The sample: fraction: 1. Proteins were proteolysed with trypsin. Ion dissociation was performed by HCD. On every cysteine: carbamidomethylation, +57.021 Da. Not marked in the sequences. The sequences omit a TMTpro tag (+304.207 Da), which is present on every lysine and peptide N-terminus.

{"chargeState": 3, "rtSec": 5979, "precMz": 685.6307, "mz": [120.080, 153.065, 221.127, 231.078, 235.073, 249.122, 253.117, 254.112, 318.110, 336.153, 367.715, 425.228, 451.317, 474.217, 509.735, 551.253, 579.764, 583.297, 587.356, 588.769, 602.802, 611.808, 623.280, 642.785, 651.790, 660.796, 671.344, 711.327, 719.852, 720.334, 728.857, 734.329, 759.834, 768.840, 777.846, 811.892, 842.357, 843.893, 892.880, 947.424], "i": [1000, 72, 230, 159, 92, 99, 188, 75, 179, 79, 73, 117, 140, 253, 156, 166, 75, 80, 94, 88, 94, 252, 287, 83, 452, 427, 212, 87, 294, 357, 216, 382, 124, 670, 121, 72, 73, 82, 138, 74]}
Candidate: RGS[Phospho]FDATGSGFSM[Oxidation]TFS - almost certain, 99%
Formula: C79[13C]7H129N20[15N]2O32PS
Theoretical neutral mass: 2053.8777 Da
Mass error: -3.6 ppm
Bonds covered: 7 of 15
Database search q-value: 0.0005
Observed mass: 2053.870 Da
Specificity: one end was not made by the enzyme
Stretches of unproven order: R1-D5, T7-G8, S9-G10, M13-T14, F15-S16
Matched peaks:
imm F: 120.08
internal TF-CO: 221.13
internal SM[Oxidation]: 235.07
internal TF: 249.12
y2: 253.12
y3-H2O: 336.15
b4-H3PO4²⁺: 367.72
b5-H3PO4²⁺: 425.23
b5²⁺: 474.22
b6²⁺: 509.74
b7-H2O²⁺: 551.25
b8-H2O²⁺: 579.76
b9-H3PO4²⁺: 583.30
b3-H3PO4: 587.36
b8²⁺: 588.77
b10-H3PO4²⁺: 611.81
b9-H2O²⁺: 623.28
b10-H2O²⁺: 651.79
b10²⁺: 660.80
b12-H3PO4²⁺: 728.86
b11²⁺: 734.33
b12-H2O²⁺: 768.84
b12²⁺: 777.85
b13-H2O²⁺: 842.36
b14-H2O²⁺: 892.88
b5: 947.42